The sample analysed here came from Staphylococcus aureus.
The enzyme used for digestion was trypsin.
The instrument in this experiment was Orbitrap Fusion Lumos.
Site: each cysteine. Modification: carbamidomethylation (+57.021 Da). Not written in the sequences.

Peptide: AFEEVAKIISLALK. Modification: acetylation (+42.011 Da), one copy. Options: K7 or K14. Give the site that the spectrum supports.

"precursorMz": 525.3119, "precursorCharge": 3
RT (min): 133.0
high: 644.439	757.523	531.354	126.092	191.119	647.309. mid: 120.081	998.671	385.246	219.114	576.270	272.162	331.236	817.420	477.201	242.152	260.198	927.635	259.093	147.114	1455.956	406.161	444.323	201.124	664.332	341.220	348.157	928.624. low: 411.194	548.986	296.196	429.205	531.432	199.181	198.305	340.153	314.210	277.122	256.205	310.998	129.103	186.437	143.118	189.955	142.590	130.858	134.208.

K7 is the modified position, so the peptide reads AFEEVAK[Acetyl]IISLALK. y5 at 531.354, y6 at 644.439 and y7 at 757.523: consistent with K7, not with K14.

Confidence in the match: fairly high, 90%
Interpreted peaks:
m/z 120.081: imm F
m/z 126.092: imm K(ac)-NH3
m/z 129.103: y1-H2O
m/z 143.118: imm K(ac)
m/z 147.114: y1
m/z 191.119: a2
m/z 201.124: internal-IS
m/z 219.114: b2
m/z 242.152: internal-AK[Acetyl]
m/z 259.093: internal-EE
m/z 260.198: y2
m/z 272.162: internal-SLA
m/z 277.122: internal-FE
m/z 314.210: y3-NH3
m/z 331.236: y3
m/z 341.220: internal-VAK[Acetyl]
m/z 348.157: b3
m/z 385.246: internal-ISLA
m/z 406.161: internal-FEE
m/z 444.323: y4
m/z 477.201: b4
m/z 531.354: y5
m/z 576.270: b5
m/z 644.439: y6
m/z 647.309: b6
m/z 757.523: y7
m/z 817.420: b7
m/z 927.635: y8
m/z 998.671: y9